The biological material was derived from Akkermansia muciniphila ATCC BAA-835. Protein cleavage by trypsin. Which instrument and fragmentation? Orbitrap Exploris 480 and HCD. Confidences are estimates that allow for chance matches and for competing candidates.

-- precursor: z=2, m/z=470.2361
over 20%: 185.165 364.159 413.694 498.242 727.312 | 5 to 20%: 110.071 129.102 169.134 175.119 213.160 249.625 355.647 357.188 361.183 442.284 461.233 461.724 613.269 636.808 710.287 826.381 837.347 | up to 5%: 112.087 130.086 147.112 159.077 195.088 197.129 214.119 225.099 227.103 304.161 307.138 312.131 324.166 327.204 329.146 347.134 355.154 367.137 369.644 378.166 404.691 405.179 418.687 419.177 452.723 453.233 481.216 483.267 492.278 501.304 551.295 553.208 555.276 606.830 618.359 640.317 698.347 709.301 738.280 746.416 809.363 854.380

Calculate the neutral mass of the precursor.
The calculation (m/z − 1.00728) × 2 returns 938.458 Da.

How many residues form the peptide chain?
8 residues long.

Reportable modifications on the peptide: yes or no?
None to report.

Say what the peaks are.
110.071 -> immonium H, 112.087 -> immonium R-NH3, 175.119 -> y1, 185.165 -> a2, 195.088 -> int. HG, 213.160 -> b2, 214.119 -> int. VN, 249.625 -> y4(2+), 304.161 -> y2, 307.138 -> y5(2+), 327.204 -> b3, 329.146 -> int. VND, 355.154 -> y6-H2O(2+), 355.647 -> y6-NH3(2+), 361.183 -> y3, 364.159 -> y6(2+), 367.137 -> int. NDH, 404.691 -> y7-H2O(2+), 405.179 -> y7-NH3(2+), 413.694 -> y7(2+), 461.233 -> prec-H2O(2+), 461.724 -> prec-NH3(2+), 481.216 -> y4-NH3, 498.242 -> y4, 613.269 -> y5, 709.301 -> y6-H2O, 710.287 -> y6-NH3, 727.312 -> y6, 826.381 -> y7

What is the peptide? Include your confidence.
LVNDHGER, secure

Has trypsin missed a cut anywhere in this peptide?
None present.